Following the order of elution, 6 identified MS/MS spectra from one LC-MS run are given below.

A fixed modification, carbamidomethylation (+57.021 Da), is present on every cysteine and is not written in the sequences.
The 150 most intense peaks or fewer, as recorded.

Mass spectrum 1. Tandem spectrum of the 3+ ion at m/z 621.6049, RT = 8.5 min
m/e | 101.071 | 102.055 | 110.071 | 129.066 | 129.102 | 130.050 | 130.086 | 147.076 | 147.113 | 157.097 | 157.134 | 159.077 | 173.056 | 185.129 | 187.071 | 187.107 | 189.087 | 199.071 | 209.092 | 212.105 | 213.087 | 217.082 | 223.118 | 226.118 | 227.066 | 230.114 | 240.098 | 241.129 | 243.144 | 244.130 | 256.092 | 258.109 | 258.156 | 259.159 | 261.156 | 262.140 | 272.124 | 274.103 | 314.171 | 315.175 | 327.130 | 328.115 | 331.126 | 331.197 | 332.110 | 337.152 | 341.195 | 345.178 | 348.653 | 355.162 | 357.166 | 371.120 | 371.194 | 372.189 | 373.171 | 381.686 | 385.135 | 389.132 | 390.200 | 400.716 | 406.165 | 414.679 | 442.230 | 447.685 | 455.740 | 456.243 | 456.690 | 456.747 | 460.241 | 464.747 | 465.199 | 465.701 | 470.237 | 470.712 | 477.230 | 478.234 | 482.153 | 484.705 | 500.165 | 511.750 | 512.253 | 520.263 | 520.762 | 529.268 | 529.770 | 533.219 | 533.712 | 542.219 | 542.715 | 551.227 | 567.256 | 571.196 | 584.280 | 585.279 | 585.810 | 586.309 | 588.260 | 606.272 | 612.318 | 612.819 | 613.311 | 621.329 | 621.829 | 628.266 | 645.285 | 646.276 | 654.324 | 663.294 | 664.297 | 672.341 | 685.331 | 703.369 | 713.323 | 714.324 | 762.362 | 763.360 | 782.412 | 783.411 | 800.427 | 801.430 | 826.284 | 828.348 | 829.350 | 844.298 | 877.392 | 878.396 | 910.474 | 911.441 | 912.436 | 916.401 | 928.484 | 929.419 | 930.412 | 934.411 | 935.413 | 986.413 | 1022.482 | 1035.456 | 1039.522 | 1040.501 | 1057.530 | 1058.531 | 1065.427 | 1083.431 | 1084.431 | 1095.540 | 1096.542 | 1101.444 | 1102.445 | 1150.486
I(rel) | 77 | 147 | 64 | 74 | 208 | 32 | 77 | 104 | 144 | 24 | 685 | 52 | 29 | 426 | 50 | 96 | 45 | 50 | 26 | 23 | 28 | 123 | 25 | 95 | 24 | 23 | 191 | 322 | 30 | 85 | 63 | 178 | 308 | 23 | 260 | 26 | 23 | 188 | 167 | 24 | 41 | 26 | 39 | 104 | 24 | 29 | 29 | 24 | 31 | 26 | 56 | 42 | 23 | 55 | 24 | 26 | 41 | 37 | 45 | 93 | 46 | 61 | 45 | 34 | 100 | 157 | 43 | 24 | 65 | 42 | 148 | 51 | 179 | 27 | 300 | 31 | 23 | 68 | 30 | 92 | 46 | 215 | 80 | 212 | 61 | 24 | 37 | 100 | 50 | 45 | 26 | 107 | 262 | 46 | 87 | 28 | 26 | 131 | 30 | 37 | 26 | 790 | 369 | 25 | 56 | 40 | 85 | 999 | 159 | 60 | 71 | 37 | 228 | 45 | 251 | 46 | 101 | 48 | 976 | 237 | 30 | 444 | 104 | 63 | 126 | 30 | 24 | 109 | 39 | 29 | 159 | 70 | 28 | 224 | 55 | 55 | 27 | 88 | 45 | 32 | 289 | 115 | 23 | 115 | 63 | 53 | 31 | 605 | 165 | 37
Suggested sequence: TRPDNEDTGDVGESENK
Posterior probability: 99%
Formula: C72H115N23O35; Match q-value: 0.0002
What each peak is: y6 663.294 | b10 1101.444 | b7 828.348 | b2-17 241.129 | b2 258.156 | y4 477.230 | b5 584.280 | y2 261.156 | y7 762.362 | b6 713.323 | y9 934.411 | y1-18 129.102 | int DTG 274.103 | b4 470.237 | b10 13C 1102.445 | y6 13C 664.297 | b8^2 465.199 | imm(E) 102.055 | y1 147.113 | y5 606.272 | y8 877.392 | int DT 217.082 | b10-18 1083.431 | int PDNED 571.196 | b7 13C 829.350 | b10-18^2 542.219 | y10 1035.456 | y2-17 244.130 | y1-17 130.086 | a6 685.331 | b9-18^2 484.705 | int DTG-18 256.092 | b10-18 13C 1084.431 | b7^2 414.679 | y6-18 645.285 | b6^2 357.166 | b9 986.413 | y3-18 372.189 | y9 13C 935.413 | int TG 159.077 | b8^2 13C 465.701 | int DT-18 199.071 | int GE 187.071 | b5 13C 585.279 | y7 13C 763.360 | b7-17^2 406.165 | b10^2 551.227 | b6 13C 714.324 | int DT-28 189.087 | y3 390.200 | b8-17^2 456.690 | int PDN 327.130 | int SEN 331.126 | int DTGD 389.132 | y11 1150.486 | b6-17^2 348.653 | y4 13C 478.234 | y8 13C 878.396 | y2-18 243.144 | y9-18 916.401 | int GD 173.056 | int PD 213.087 | y5-18 588.260 | b5-17 567.256 | y7^2 381.686 | y3-17 373.171 | int VG 157.097 | int GDV 272.124 | y4-18^2 230.114 | b2 13C 259.159

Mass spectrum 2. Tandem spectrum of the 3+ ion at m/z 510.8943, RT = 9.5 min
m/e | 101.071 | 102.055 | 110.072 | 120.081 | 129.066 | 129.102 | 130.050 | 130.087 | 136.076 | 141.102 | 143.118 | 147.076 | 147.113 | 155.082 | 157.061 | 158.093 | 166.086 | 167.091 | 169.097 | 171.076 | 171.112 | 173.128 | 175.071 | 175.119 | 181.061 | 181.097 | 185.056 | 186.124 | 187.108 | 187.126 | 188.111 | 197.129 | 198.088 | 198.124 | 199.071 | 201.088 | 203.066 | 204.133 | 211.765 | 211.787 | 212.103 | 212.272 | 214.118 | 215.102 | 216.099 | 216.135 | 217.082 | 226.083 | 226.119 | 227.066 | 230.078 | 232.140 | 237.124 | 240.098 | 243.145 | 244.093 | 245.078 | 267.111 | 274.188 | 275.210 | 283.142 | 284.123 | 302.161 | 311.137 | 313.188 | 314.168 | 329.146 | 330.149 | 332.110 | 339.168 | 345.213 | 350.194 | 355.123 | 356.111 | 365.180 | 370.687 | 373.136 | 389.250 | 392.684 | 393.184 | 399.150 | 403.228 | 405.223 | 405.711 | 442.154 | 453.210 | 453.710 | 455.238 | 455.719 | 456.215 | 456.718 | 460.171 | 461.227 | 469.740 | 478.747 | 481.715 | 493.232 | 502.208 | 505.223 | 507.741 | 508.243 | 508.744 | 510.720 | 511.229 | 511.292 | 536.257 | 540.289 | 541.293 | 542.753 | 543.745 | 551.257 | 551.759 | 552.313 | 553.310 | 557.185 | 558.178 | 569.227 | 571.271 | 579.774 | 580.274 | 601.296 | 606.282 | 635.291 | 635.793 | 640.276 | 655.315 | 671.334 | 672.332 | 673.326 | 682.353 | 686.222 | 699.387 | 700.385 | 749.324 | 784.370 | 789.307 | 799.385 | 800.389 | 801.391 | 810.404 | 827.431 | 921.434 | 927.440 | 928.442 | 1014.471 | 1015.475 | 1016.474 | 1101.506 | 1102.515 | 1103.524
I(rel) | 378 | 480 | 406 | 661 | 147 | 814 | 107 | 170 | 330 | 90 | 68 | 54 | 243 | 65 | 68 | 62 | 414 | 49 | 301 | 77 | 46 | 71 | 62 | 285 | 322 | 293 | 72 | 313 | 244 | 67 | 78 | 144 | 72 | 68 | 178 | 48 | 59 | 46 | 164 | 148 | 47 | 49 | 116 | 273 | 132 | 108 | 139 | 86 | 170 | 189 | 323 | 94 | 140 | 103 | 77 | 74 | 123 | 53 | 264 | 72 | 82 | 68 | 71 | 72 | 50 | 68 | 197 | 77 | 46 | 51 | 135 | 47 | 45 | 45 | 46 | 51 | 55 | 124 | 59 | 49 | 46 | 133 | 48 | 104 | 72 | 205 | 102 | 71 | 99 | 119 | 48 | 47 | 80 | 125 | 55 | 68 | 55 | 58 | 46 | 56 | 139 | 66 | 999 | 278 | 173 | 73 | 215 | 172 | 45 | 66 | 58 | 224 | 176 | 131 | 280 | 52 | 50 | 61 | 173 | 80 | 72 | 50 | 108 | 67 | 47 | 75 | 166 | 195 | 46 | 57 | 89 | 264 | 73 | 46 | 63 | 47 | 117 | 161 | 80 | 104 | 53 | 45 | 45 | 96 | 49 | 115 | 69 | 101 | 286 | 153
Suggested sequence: QDESDEQFYNKK
Posterior probability: 99%
Formula: C65H95N17O26; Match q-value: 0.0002
What each peak is: y1-18 129.102 | imm(F) 120.081 | imm(E) 102.055 | a1 101.071 | imm(Y) 136.076 | b5-18 557.185 | y5 699.387 | y1 147.113 | b2-17 227.066 | y4 552.313 | y9^2 579.774 | y1-17 130.087 | a2 216.099 | y7-18^2 469.740 | y3 389.250 | y10-18^2 635.291 | y6-17^2 405.711 | y6-17 810.404 | b6-18 686.222 | b2-18 226.083 | y9^2 13C 580.274 | b2 244.093 | y8^2 536.257 | y5 13C 700.385 | b4-18 442.154 | y2 275.210 | y10-18^2 13C 635.793 | y9-17^2 571.271 | y5-17 682.353 | b3 373.136 | y7^2 478.747 | y6 827.431 | b4 460.171 | y5^2 350.194 | precursor-17^3 505.223 | int DES 332.110 | b3-18 355.123 | b3-17 356.111

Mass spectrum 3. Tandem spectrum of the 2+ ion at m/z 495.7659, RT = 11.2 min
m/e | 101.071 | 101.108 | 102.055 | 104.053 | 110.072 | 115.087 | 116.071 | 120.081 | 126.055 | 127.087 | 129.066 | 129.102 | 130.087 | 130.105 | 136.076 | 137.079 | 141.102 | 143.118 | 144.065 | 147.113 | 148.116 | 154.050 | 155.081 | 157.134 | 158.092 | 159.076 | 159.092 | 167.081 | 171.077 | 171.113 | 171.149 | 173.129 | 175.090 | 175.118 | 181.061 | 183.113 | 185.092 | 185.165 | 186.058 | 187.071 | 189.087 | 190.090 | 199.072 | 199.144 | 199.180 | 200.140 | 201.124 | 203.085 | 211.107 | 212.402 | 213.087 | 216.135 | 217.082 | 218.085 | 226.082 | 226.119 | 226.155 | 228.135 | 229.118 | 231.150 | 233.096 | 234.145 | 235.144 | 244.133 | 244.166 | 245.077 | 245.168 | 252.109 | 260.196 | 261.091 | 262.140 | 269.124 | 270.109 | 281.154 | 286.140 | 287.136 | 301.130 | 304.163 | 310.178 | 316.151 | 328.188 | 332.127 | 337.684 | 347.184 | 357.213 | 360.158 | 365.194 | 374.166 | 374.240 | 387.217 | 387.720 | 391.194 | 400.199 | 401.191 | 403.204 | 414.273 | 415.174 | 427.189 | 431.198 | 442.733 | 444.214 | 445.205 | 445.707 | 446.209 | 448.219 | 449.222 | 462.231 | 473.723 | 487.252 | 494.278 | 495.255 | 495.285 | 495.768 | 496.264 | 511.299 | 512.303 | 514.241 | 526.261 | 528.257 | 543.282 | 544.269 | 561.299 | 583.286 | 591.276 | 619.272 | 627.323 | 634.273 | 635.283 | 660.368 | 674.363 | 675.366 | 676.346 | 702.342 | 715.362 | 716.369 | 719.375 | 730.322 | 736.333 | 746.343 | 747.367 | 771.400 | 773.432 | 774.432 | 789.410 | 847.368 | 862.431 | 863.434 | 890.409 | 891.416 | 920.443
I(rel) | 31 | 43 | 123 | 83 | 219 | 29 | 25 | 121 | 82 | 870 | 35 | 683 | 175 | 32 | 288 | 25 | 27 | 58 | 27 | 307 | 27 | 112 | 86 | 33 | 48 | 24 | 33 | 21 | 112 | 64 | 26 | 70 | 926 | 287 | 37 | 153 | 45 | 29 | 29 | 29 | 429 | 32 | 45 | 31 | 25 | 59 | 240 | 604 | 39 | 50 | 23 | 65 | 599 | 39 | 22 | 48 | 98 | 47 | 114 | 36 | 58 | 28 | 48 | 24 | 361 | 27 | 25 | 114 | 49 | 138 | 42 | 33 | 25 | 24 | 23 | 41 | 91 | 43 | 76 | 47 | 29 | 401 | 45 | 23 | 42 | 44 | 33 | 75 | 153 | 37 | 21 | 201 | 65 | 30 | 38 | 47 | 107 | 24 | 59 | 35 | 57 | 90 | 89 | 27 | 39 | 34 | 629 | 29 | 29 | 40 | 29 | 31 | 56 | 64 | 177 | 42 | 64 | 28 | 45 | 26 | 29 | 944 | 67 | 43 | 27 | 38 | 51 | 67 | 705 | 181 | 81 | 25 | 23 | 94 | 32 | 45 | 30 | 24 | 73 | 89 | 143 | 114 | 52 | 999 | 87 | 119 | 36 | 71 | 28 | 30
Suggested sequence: KFGEDGLPK
Posterior probability: 90%
Formula: C45H71N11O14; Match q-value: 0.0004
What each peak is: y1-18 129.102 | b4 462.231 | y2 244.166 | y1 147.113 | y1-17 130.087 | imm(E) 102.055 | imm(F) 120.081 | y8 862.431 | y2-18 226.155 | y7 715.362 | b4-17 445.205 | b7 747.367 | precursor^2 495.768 | y4 414.273 | a7 719.375 | a1 101.108 | y8 13C 863.434 | y1-18 13C 130.105 | y7 13C 716.369 | precursor-17^2 487.252 | b4-17 13C 446.209 | y1 13C 148.116 | y2 13C 245.168
Looks chimeric with: AMEVVASER, 2+, precursor 496.25. Ions: y1 175.118 | b2 203.085 | y2 304.163 | b3 332.127 | y3 391.194 | b4 431.198 | y5 561.299 | y6 660.368 | y7 789.410

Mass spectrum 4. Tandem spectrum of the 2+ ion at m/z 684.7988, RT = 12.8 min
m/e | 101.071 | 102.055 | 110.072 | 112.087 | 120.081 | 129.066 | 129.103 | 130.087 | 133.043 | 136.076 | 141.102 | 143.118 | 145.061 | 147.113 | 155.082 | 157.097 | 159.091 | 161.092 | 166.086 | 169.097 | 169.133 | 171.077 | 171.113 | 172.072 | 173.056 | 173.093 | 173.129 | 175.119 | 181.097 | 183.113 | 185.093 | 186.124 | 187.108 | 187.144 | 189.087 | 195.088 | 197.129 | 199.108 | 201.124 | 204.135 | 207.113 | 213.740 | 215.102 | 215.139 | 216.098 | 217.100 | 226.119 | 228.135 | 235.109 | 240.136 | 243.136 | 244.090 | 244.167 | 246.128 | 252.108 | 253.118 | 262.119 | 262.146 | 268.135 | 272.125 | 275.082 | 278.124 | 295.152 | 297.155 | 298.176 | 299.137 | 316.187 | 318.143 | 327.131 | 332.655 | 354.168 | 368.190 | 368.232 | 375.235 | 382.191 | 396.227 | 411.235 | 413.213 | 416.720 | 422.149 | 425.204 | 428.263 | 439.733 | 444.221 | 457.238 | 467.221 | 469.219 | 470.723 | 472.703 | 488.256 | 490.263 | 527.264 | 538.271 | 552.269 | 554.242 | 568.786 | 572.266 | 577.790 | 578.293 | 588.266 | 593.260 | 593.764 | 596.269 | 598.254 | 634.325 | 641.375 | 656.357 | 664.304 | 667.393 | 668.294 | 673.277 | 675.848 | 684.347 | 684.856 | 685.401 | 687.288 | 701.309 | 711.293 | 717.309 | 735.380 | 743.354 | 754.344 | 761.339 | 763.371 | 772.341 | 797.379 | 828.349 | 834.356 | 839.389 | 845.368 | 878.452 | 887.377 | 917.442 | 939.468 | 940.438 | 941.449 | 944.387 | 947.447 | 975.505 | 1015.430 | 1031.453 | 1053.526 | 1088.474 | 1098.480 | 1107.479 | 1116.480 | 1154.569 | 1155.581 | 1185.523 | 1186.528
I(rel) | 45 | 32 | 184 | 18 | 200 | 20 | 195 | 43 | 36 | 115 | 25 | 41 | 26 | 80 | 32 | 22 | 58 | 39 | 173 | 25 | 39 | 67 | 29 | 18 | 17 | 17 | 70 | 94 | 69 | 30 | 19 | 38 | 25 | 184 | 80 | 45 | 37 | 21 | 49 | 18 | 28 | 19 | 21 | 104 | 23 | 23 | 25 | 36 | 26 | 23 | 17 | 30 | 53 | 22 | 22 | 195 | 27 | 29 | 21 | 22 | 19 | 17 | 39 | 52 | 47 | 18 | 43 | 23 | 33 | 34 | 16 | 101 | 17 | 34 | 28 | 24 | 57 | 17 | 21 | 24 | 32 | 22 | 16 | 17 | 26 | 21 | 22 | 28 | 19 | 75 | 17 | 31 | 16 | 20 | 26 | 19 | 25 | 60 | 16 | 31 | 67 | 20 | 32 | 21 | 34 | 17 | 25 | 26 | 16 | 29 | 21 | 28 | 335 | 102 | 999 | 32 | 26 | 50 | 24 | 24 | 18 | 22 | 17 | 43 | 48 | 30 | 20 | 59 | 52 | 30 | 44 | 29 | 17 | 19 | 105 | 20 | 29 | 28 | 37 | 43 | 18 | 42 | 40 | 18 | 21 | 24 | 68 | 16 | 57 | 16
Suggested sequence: FNCLFCNHEK
Posterior probability: 90%
Formula: C59H85N17O17S2; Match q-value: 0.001
What each peak is: imm(F) 120.081 | y1-18 129.103 | imm(H) 110.072 | y1 147.113 | y6 834.356 | y1-17 130.087 | imm(C(cam)) 133.043 | y5 687.288 | imm(E) 102.055 | y4 527.264 | y7 947.447 | b2 262.119 | y8^2 554.242 | b3 422.149 | y8 1107.479 | y3 413.213

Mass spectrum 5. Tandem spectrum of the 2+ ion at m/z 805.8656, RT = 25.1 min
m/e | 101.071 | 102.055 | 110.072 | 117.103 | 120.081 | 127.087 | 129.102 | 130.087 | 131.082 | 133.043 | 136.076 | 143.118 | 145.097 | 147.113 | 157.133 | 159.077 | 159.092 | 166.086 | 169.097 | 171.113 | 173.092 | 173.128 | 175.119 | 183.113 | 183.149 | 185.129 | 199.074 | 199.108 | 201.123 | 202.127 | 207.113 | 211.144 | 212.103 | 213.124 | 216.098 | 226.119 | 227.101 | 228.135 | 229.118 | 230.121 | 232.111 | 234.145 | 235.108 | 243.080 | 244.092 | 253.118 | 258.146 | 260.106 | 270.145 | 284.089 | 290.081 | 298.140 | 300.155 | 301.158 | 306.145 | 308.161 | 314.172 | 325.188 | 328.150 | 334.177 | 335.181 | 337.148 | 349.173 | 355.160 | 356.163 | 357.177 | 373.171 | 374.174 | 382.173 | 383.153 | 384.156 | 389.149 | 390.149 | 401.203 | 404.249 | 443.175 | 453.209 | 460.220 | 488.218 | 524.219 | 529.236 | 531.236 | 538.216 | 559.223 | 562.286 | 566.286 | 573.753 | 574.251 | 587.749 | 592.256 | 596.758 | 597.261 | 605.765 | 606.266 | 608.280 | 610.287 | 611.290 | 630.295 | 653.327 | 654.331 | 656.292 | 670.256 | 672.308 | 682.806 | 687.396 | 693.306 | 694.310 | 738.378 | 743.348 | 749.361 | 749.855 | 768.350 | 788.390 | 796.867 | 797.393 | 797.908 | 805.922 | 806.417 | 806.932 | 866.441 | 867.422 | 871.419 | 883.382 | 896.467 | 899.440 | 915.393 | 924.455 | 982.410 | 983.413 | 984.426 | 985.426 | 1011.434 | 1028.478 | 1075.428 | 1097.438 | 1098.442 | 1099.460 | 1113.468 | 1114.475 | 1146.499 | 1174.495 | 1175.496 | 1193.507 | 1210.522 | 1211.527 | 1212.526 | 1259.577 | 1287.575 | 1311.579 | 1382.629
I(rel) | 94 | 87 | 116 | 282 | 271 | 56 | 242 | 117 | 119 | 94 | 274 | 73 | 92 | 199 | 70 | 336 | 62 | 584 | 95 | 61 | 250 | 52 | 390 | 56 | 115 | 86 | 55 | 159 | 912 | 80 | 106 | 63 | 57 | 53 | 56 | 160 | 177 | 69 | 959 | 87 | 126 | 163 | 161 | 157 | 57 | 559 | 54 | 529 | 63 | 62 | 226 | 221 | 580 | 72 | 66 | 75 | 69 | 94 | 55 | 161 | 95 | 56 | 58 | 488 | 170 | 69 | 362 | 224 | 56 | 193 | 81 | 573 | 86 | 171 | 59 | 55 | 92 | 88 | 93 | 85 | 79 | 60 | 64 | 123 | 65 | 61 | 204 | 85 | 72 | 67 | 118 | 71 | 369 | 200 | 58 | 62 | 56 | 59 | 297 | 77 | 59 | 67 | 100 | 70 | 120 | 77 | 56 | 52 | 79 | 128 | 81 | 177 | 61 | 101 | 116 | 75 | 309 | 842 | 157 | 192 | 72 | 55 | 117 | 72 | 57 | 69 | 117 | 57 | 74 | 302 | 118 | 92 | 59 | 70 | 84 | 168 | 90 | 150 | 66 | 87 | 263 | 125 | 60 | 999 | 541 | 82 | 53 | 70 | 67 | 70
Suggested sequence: DIATPETDDSIYDR
Posterior probability: 99%
Formula: C67H103N17O29; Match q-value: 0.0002
What each peak is: y10 1210.522 | b2 229.118 | a2 201.123 | b3 300.155 | y10 13C 1211.527 | y1 175.119 | y10^2 605.765 | y8 984.426 | y5 653.327 | imm(Y) 136.076 | y10^2 13C 606.266 | y6 768.350 | b4 401.203 | y9 1113.468 | y10-18^2 596.758 | y8 13C 985.426 | y7 883.382 | y3 453.209 | b2 13C 230.121 | imm(E) 102.055 | y10 13C2 1212.526 | a2 13C 202.127 | y5 13C 654.331 | b3 13C 301.158 | y10-18^2 13C 597.261 | y12-18^2 682.806 | y11 1311.579 | y9 13C 1114.475 | int ATP 270.145 | y10-17 1193.507 | y11^2 656.292 | int PETD 443.175 | int TPE 328.150

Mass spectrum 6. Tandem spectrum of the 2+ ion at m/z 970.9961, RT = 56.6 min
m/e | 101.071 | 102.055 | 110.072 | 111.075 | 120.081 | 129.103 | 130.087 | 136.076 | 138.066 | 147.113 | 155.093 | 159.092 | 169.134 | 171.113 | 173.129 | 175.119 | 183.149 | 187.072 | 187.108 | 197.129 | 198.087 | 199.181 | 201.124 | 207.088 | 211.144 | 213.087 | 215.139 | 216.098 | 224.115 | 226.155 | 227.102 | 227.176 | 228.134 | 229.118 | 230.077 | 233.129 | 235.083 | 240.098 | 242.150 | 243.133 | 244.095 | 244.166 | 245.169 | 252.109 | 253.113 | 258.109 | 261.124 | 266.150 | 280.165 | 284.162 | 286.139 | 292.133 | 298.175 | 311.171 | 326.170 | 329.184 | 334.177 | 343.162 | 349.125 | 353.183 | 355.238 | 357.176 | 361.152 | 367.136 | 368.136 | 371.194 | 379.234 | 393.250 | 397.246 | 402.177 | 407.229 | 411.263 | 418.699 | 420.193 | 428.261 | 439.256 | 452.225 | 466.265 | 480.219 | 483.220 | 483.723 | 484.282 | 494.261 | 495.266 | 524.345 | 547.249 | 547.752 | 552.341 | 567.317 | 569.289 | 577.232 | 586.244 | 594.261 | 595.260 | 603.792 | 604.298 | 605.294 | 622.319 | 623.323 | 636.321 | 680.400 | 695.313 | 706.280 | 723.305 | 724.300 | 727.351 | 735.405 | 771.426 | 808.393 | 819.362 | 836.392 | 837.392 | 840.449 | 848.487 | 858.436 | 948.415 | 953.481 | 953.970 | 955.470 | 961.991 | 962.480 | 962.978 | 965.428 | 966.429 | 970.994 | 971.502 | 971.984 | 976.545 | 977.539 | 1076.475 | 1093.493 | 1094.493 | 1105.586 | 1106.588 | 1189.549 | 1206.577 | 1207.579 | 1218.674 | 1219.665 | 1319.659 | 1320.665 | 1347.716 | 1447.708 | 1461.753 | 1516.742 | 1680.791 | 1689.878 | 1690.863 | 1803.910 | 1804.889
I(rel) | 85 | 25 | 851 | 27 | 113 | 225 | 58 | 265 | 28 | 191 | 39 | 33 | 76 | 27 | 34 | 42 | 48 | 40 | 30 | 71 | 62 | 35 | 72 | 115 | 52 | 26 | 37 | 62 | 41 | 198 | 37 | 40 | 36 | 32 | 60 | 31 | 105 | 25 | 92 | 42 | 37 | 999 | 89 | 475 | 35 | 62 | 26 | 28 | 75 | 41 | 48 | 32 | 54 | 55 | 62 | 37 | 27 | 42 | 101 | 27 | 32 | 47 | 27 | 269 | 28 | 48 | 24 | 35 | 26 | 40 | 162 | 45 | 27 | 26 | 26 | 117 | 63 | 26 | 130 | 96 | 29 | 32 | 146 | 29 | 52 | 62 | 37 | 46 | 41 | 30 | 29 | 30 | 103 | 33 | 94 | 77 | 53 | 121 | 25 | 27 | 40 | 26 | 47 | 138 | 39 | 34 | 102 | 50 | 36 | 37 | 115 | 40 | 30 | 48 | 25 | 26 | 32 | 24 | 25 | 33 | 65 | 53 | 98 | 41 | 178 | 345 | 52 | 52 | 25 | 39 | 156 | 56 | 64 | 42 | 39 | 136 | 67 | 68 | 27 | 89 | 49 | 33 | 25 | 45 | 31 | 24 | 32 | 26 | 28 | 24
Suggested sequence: HNDLNELEQLLQSYPK
Posterior probability: 90%
Formula: C85H133N23O29; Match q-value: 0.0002
What each peak is: y2 244.166 | imm(H) 110.072 | b2 252.109 | precursor^2 13C 971.502 | b3 367.136 | imm(Y) 136.076 | y1-18 129.103 | y2-18 226.155 | y1 147.113 | precursor^2 970.994 | y3 407.229 | b9 1093.493 | y4 494.261 | b6 723.305 | b10 1206.577 | b4 480.219 | y5 622.319 | b7 836.392 | b2-17 235.083 | b5 594.261 | y6 735.405 | b3-18 349.125 | b8 965.428 | b8^2 483.220 | b10^2 603.792 | int QL 242.150 | b11 1319.659 | y2 13C 245.169 | imm(Q) 101.071 | b10^2 13C 604.298 | int DL-28 201.124 | y10 1218.674 | b10 13C 1207.579 | precursor-17^2 962.480 | y9 1105.586 | a4 452.225 | b9^2 547.249 | int QS 216.098 | int QS-18 198.087 | int EQ 258.109 | int ND 230.077 | y1-17 130.087 | b9 13C 1094.493 | int LQS-18 311.171 | precursor-17^2 13C 962.978 | y5-17 605.294 | y8 976.545 | b11 13C 1320.665 | int LEQ 371.194 | y7 848.487 | b6-17 706.280 | int LNE 357.176 | y12 1461.753 | int EL 243.133 | int NDL 343.162 | y9 13C 1106.588 | a2 224.115 | b8 13C 966.429 | b7 13C 837.392 | int LL 227.176 | b10-17 1189.549 | b9-17 1076.475 | b9^2 13C 547.752 | b7-17 819.362 | int EL-28 215.139 | int LQS 329.184 | int NE 244.095 | int LN 228.134 | a7 808.393 | b2 13C 253.113 | int LL-28 199.181 | y11 1347.716 | precursor-18^2 961.991 | b5 13C 595.260 | int DL 229.118 | y14 1689.878 | int YP-28 233.129 | b13-18 1516.742 | b8^2 13C 483.723 | y4 13C 495.266 | b5-17 577.232 | y15 1803.910 | b3 13C 368.136 | imm(H) 13C 111.075 | int LEQ-18 353.183 | int YP 261.124 | a6 695.313 | b8-17 948.415 | int EQ-18 240.098 | y5 13C 623.323 | b12 1447.708 | imm(E) 102.055 | b14-17 1680.791

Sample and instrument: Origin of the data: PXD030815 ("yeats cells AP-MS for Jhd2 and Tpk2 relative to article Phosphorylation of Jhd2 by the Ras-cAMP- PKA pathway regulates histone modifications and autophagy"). The sample is from Saccharomyces cerevisiae. The sample: material: affinity-purified protein complexes from cell lysate; medium: YPD rich medium; time: grown to OD600 1.0; extract: anti-FLAG or IgG bead affinity purification, on-bead trypsin digest. Enzymatic digestion was performed using trypsin. Spectra were recorded on Q Exactive HF using HCD fragmentation.